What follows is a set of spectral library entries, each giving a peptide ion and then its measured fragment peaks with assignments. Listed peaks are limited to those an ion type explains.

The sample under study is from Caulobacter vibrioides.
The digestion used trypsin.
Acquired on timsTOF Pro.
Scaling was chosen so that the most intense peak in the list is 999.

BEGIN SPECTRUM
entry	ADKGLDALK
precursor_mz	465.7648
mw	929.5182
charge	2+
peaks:
260.195: 105 y2
331.230: 78 y3
372.737: 136 y7++
430.244: 270 y8++
446.266: 100 y4
485.280: 35 b5
598.348: 148 y6-H2O
600.294: 102 b6
616.364: 999 y6
653.320: 82 b7-H2O
671.335: 135 b7
727.431: 196 y7-NH3
744.451: 159 y7
784.410: 36 b8
859.492: 124 y8
END SPECTRUM
Estimated confidence: confident

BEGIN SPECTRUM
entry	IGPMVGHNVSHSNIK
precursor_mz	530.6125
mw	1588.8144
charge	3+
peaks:
587.310: 36 y11-H2O++
598.334: 78 y5
636.289: 42 internal PMVGHN
661.837: 170 y12++
662.334: 221 y12++ iso1
685.359: 220 y6
710.367: 52 y13++
730.348: 33 y14-NH3++
784.424: 57 y7
898.469: 83 y8
1074.532: 82 y10-H2O
1092.545: 193 y10
1191.618: 334 y11
1330.622: 136 b13
1419.709: 459 y13
1458.719: 86 y14-H2O
1476.727: 999 y14
END SPECTRUM
Estimated confidence: confident

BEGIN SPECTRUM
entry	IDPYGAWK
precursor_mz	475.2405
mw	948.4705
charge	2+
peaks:
292.129: 11 internal YGA
333.187: 28 y2
389.185: 27 internal PYGA
404.232: 10 y3
461.252: 212 y4
575.259: 61 internal PYGAW
624.314: 151 y5
704.330: 14 y6-NH3
721.365: 999 y6
818.389: 14 y7-H2O
836.391: 298 y7
END SPECTRUM
Estimated confidence: confident

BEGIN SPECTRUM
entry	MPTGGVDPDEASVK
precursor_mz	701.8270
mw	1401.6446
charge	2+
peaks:
543.254: 20 b6
578.773: 21 y12-H2O++
627.300: 24 y13-H2O++
658.275: 30 b7
745.367: 131 y7
860.396: 61 y8
959.461: 16 y9
1016.489: 33 y10
1073.506: 39 y11
1174.555: 83 y12
1271.606: 226 y13
1402.646: 999 precursor
END SPECTRUM
Estimated confidence: confident

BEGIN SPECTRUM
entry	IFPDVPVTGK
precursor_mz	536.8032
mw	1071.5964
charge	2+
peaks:
233.162: 75 a2
409.206: 49 internal PDVP
483.292: 36 y5-H2O
501.302: 912 y5
600.373: 221 y6
697.393: 53 y7-H2O
715.396: 477 y7
812.453: 999 y8
959.517: 41 y9
END SPECTRUM
Estimated confidence: confident

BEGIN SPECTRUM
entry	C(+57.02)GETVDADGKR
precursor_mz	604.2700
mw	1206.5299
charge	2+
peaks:
319.104: 42 a3
329.086: 12 b3-H2O
347.100: 76 b3
360.232: 76 y3
430.137: 80 b4-H2O
448.144: 45 b4
529.210: 35 b5-H2O
546.295: 91 y5
595.264: 150 precursor-H2O++
643.313: 29 y6-H2O
661.324: 426 y6
662.242: 26 b6
715.276: 33 b7-H2O
760.389: 306 y7
843.417: 35 y8-H2O
861.438: 439 y8
972.470: 44 y9-H2O
990.478: 164 y9
1029.493: 28 y10-H2O
1047.499: 130 y10
1207.533: 999 precursor
END SPECTRUM
Estimated confidence: confident